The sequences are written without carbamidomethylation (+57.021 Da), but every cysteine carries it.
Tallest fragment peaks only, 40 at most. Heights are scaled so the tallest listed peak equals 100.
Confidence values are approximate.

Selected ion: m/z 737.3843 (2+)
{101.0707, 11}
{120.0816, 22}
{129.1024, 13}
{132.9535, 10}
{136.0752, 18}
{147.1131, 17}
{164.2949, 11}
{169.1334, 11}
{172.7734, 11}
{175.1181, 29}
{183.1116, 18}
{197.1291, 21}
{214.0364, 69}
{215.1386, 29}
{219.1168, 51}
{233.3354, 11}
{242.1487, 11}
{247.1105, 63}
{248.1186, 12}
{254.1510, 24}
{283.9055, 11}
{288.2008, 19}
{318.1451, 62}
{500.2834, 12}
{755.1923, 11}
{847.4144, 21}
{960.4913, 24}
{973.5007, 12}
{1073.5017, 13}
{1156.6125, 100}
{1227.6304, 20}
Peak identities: 175.12 is y1, 847.41 is y7, 960.49 is y8, 1156.61 is y10, 1227.63 is y11, 247.11 is b2, 318.15 is b3, 183.11 is b2-CH4SO, 219.12 is a2, 169.13 is int PV-CO, 197.13 is int PV
Match: M(+15.99)VAPVLEEIATER (prob. 0.90)
Mods: oxidation on M1 | Elemental formula: C63H108N16O22S | Precursor error: -0.3 ppm | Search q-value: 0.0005 | Precursor neutral mass: 1472.754 Da | Order not fixed by the main ion series: M1-V2, P4-V5, E7-E12

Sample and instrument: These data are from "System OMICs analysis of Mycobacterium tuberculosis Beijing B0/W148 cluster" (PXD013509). Biological source: Mycobacterium tuberculosis. The sample: material: cells; medium: Middlebrook 7H9 with OADC; extract: whole-cell lysate, in-gel trypsin digest. enzyme=trypsin. For these measurements the instrument was Q Exactive.